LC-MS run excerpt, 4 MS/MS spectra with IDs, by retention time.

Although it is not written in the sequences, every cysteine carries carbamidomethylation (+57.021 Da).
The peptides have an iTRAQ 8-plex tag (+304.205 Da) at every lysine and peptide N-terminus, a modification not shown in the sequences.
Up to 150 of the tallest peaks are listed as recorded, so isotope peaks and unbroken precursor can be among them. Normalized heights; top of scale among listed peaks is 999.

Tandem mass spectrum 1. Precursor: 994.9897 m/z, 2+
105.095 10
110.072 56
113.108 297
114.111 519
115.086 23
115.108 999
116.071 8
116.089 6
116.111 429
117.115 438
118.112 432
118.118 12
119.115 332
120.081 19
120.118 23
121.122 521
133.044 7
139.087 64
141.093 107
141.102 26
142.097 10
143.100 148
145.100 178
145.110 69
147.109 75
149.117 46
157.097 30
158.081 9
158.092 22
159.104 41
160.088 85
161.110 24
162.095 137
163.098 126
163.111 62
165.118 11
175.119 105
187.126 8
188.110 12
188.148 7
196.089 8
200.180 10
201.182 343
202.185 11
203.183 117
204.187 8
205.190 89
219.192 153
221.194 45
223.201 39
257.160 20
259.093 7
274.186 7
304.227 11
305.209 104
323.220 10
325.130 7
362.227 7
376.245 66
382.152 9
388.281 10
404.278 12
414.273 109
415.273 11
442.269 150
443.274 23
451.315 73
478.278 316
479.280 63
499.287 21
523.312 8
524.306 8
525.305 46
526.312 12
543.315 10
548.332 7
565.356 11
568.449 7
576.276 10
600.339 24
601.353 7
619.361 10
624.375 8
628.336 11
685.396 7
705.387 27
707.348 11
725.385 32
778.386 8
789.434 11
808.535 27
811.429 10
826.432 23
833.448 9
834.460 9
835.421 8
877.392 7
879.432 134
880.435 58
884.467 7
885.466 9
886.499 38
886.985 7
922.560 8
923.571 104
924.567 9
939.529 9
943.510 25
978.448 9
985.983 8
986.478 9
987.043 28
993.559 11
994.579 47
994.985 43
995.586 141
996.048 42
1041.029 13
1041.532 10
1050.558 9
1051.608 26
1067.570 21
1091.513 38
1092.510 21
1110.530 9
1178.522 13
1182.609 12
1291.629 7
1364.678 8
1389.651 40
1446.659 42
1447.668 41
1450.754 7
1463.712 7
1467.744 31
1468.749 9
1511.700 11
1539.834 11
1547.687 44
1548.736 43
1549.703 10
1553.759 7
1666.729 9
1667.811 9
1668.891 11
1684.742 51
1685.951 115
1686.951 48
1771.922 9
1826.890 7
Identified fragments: 110.072: immonium H, 113.108: reporter, 114.111: reporter, 115.108: reporter, 116.111: reporter, 117.115: reporter, 118.112: reporter, 118.118: reporter, 119.115: reporter, 120.118: reporter, 121.122: reporter, 158.092: y1-NH3, 175.119: y1, 257.160: y2-NH3, 274.186: y2, 414.273: a1, 415.273: a1+i, 442.269: b1, 443.274: b1+i, 478.278: y4, 479.280: y4+i, 525.305: b2-H2O, 526.312: b2-H2O+i, 543.315: b2, 576.276: y5-NH3, 600.339: b3, 707.348: y6, 778.386: y7, 811.429: b5, 879.432: y8, 880.435: y8+i, 985.983: p-H2O²⁺, 986.478: p-H2O²⁺+i, 994.985: p²⁺, 1091.513: y10, 1092.510: y10+i, 1110.530: b8, 1178.522: y11, 1389.651: y13, 1446.659: y14, 1447.668: y14+i, 1511.700: b12, 1547.687: y15
Peptide call: HTGPNSPDTANDGFVR
Posterior probability: 0.99
Mass error: -0.3 ppm | Residues the ladder does not order: P4-N5, P7-D8, N11-D12, G13-F14
Further peaks fit a co-eluting peptide: AKDQLTCNK, charge 2, m/z 995.57; its peaks: 451.315: y1, 565.356: y2, 725.385: y3, 923.571: b3, 1182.609: y7, 1539.834: b8

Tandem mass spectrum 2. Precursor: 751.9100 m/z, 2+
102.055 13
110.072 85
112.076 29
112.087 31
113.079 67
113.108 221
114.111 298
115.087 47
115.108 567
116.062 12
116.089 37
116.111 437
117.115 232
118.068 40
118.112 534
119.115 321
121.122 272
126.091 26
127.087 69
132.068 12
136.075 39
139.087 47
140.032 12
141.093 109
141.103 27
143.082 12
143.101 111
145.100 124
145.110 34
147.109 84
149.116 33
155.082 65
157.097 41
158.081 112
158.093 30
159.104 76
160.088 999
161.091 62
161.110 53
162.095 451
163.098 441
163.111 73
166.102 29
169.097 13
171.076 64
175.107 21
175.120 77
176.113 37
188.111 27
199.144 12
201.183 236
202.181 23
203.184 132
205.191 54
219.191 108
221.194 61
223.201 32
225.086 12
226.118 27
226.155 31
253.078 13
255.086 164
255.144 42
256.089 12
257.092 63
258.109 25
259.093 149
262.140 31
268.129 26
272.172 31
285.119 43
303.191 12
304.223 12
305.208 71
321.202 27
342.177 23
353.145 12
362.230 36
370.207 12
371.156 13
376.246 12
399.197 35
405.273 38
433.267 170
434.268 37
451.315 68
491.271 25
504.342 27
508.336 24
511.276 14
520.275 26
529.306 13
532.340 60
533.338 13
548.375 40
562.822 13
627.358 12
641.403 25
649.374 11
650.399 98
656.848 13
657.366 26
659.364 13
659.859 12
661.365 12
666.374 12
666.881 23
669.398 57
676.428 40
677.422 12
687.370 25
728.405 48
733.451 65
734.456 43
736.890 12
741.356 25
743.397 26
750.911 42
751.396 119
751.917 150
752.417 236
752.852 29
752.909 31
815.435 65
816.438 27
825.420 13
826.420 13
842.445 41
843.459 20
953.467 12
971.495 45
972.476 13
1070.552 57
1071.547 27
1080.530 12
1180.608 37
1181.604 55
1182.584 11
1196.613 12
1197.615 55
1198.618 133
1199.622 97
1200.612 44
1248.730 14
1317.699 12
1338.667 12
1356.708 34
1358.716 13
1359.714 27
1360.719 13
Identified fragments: 102.055: immonium E, 112.087: immonium R-NH3, 113.108: reporter, 114.111: reporter, 115.108: reporter, 116.111: reporter, 117.115: reporter, 118.112: reporter, 119.115: reporter, 121.122: reporter, 158.093: y1-NH3, 175.120: y1, 342.177: y3-NH3, 399.197: y4-NH3, 405.273: a1, 433.267: b1, 434.268: b1+i, 504.342: a2, 529.306: y5, 532.340: b2, 533.338: b2+i, 657.366: y7, 728.405: y8, 743.397: p-NH3²⁺, 751.917: p²⁺, 752.417: p²⁺+i, 825.420: y9-NH3, 826.420: y9-NH3+i, 842.445: y9, 953.467: y10-H2O, 971.495: y10, 1070.552: y11, 1071.547: y11+i
Peptide call: QVENAGAIGPSR
Posterior probability: 0.90
Mass error: -6.7 ppm | Protein match: Septin-9 (SEPTIN9, Q9UHD8) | Residues: 118-129 | Residues the ladder does not order: G6-A7, I8-S11

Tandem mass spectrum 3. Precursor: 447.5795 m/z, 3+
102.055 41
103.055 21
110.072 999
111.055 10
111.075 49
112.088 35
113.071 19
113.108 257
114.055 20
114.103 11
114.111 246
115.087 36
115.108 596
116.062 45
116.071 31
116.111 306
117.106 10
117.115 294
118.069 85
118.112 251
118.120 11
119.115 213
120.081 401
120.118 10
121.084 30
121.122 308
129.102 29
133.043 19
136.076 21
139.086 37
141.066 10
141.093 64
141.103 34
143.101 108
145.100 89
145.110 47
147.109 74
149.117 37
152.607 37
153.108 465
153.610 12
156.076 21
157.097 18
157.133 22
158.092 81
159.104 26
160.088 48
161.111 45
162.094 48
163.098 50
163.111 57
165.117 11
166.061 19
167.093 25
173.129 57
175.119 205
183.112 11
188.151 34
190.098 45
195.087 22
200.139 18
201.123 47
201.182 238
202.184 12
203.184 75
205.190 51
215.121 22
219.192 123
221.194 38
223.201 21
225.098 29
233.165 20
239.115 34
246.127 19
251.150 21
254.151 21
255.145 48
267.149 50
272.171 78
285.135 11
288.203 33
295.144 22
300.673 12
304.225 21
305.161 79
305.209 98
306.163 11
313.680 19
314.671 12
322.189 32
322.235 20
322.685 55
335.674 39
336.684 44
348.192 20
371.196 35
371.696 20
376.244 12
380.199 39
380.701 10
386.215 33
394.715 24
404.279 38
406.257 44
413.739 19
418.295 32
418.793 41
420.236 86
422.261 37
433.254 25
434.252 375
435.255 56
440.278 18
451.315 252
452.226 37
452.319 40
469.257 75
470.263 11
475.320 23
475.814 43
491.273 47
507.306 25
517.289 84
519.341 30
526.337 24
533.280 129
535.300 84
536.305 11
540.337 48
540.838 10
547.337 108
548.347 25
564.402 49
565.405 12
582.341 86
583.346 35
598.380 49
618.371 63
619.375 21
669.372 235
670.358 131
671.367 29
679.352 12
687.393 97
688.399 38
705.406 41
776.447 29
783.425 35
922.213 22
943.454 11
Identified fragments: 102.055: immonium E, 110.072: immonium H, 111.075: immonium H+i, 112.088: immonium R-NH3, 113.108: reporter, 114.103: reporter, 114.111: reporter, 115.108: reporter, 116.111: reporter, 117.106: reporter, 117.115: reporter, 118.112: reporter, 118.120: reporter, 119.115: reporter, 120.118: reporter, 121.122: reporter, 158.092: y1-NH3, 175.119: y1, 305.161: y2-NH3, 306.163: y2-NH3+i, 322.189: y2, 336.684: b3²⁺, 348.192: internal SLF, 371.196: b4-H2O²⁺, 371.696: b4-H2O²⁺+i, 380.199: b4²⁺, 380.701: b4²⁺+i, 394.715: y6-H2O²⁺, 406.257: a1, 434.252: b1, 435.255: b1+i, 452.226: y3-NH3, 469.257: y3, 470.263: y3+i, 507.306: a2, 517.289: b2-H2O, 535.300: b2, 536.305: b2+i, 582.341: y4, 583.346: y4+i, 669.372: y5
Peptide call: ETHSLFFR
Posterior probability: 0.99
Mass error: -1.8 ppm | Protein match: Dolichyl-diphosphooligosaccharide--protein glycosyltransferase 48 kDa subunit (DDOST, P39656) | Residues: 58-65 | Residues the ladder does not order: none
Further peaks fit a co-eluting peptide: DSNNLCLHFNPR, charge 4, m/z 448.48; its peaks: 272.171: y2, 386.215: y3, 533.280: y4, 783.425: y6, 943.454: y7

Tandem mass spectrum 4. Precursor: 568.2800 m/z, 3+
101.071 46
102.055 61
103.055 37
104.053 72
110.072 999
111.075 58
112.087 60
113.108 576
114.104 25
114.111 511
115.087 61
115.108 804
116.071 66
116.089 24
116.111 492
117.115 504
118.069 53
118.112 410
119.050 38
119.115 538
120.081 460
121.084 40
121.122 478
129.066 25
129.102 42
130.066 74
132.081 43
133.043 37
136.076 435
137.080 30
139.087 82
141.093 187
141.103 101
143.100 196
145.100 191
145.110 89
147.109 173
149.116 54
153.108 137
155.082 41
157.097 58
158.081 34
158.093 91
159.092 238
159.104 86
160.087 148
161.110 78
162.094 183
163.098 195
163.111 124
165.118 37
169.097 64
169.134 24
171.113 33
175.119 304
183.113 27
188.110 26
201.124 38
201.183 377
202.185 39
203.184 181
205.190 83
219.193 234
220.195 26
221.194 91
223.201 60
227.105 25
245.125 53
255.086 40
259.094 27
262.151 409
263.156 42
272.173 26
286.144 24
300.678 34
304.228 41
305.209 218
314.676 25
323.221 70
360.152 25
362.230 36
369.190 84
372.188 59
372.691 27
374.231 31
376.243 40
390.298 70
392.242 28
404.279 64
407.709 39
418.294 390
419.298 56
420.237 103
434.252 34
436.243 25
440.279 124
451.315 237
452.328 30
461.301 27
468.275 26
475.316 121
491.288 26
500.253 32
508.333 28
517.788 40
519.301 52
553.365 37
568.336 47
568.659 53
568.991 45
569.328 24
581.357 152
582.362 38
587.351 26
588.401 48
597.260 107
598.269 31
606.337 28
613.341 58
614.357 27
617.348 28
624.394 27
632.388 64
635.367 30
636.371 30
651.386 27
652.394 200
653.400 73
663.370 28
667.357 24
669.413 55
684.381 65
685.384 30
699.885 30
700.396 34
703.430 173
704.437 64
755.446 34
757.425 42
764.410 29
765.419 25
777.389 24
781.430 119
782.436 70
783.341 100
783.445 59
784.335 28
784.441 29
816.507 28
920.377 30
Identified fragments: 104.053: immonium M, 110.072: immonium H, 111.075: immonium H+i, 112.087: immonium R-NH3, 113.108: reporter, 114.104: reporter, 114.111: reporter, 115.108: reporter, 116.111: reporter, 117.115: reporter, 118.112: reporter, 119.115: reporter, 121.122: reporter, 136.076: immonium Y, 137.080: immonium Y+i, 158.093: y1-NH3, 159.092: immonium W, 175.119: y1, 245.125: y2-NH3, 262.151: y2, 263.156: y2+i, 360.152: y3-NH3, 390.298: a1, 418.294: b1, 419.298: b1+i, 553.365: a2, 581.357: b2, 582.362: b2+i, 597.260: y5, 598.269: y5+i, 624.394: a3, 652.394: b3, 653.400: b3+i, 783.341: y6
Peptide call: IYAMHWGYDSR
Posterior probability: 0.98
Mass error: -3.4 ppm | Protein match: Guanine nucleotide-binding protein subunit beta-4 (GNB4, Q9HAV0) | Residues: 58-68 | Residues the ladder does not order: M4-H5, G7-D9

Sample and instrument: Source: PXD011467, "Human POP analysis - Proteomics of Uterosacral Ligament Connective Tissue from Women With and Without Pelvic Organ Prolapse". In terms of species, the sample is from Homo sapiens. The study looks for proteins that differ in uterosacral ligament connective tissue between women with pelvic organ prolapse and control women. Tissue from four prolapse patients and four controls was labelled with iTRAQ, and the labelled samples were pooled and analysed together; candidates were checked by western blot. Conditions of this sample: material: uterosacral ligament connective tissue. Enzymatic digestion was performed using trypsin. Acquisition was done on Q Exactive.